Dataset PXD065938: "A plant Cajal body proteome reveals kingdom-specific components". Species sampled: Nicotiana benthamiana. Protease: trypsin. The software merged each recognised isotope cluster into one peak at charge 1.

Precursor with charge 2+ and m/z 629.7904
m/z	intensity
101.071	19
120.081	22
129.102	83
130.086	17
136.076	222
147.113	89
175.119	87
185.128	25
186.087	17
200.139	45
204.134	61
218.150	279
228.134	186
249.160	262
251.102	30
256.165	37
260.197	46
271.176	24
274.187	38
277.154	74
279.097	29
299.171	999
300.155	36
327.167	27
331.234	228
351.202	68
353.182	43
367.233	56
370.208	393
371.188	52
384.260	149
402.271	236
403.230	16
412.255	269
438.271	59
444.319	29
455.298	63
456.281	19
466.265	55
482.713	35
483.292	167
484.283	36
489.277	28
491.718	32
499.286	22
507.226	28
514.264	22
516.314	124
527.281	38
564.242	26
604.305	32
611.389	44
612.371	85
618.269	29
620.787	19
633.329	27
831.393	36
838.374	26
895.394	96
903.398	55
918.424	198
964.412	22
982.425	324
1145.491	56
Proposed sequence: LYSGSM[+15.9949]DNSIR, 99%
Modified residues: oxidation on M6 | Calculated monoisotopic mass: 1257.5660 Da | Precursor mass error: +0.2 ppm | Share of listed intensity explained: 26% | Cleavages seen: 7 of 10 | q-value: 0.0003 | Observed mass: 1257.566 Da
Assigned peaks:
101.071	19	?
120.081	22	?
129.102	83	?
130.086	17	?
136.076	222	Y immonium
147.113	89	?
175.119	87	y1
185.128	25	?
186.087	17	?
200.139	45	?
204.134	61	?
218.150	279	?
228.134	186	?
249.160	262	a2
251.102	30	?
256.165	37	?
260.197	46	?
271.176	24	y2-NH3
274.187	38	?
277.154	74	b2
279.097	29	?
299.171	999	?
300.155	36	?
327.167	27	?
331.234	228	?
351.202	68	?
353.182	43	?
367.233	56	?
370.208	393	?
371.188	52	?
384.260	149	?
402.271	236	?
403.230	16	?
412.255	269	?
438.271	59	?
444.319	29	?
455.298	63	?
456.281	19	?
466.265	55	?
482.713	35	y9-H2O++
483.292	167	?
484.283	36	?
489.277	28	y4
491.718	32	y9++
499.286	22	?
507.226	28	?
514.264	22	?
516.314	124	?
527.281	38	?
564.242	26	y10-H2O++
604.305	32	y5
611.389	44	?
612.371	85	?
618.269	29	?
620.787	19	parent-H2O++
633.329	27	?
831.393	36	y8-CH4SO
838.374	26	y7
895.394	96	y8
903.398	55	?
918.424	198	y9-CH4SO
964.412	22	y9-H2O
982.425	324	y9
1145.491	56	y10